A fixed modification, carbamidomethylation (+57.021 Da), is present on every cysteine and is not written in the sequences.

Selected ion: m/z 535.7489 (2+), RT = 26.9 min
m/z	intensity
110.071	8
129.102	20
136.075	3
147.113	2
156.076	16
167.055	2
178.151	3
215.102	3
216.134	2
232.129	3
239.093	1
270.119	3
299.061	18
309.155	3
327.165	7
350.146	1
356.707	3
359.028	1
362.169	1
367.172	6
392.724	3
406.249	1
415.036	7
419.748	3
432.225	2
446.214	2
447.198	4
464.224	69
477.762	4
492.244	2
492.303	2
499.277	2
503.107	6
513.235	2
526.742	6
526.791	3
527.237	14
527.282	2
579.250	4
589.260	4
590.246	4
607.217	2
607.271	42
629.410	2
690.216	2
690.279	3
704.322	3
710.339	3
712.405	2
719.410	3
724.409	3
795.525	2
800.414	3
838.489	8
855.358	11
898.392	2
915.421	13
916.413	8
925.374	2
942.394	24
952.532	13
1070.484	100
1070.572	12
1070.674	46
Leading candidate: KSFEDPPNH
Reliability: 0.99
Elemental formula: C47H67N13O16
Calculated mass: 1069.4829 Da
Precursor mass error: +0.3 ppm
Share of listed intensity explained: 62%
Bonds covered: 7 of 8
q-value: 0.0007
From protein: DNA (cytosine-5)-methyltransferase 1 (DNMT1, P26358)
Species: Homo sapiens
Observed mass: 1069.483 Da
Order not shown by the fragments: F3-E4
Peak identities:
immonium H 110.071
y_1 156.076
b_2 216.134
y_2 270.119
int(PPN) 309.155
y_3-17 350.146
y_3 367.172
y_4-18 446.214
y_4-17 447.198
y_4 464.224
b_4 492.244
p-18^2 526.742
p-17^2 527.237
y_5 579.250
b_5-18 589.260
b_5-17 590.246
b_5 607.271
y_6-18 690.279
b_6 704.322
y_7 855.358
b_8-17 898.392
b_8 915.421
y_8-17 925.374
y_8 942.394
p 1070.484

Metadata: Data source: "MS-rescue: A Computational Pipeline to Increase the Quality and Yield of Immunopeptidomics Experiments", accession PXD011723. The sample was obtained from Homo sapiens. The sample: strain: Jurkat; material: cells; health: T-cell acute lymphoblastic leukemia; treatment: lysis with sodium deoxycholate; dose: 0.25% (w/v); extract: HLA class I immunoprecipitation (W6/32); fraction: pooled even fractions. No protease was used to prepare these peptides. Instrument | Orbitrap Fusion Lumos.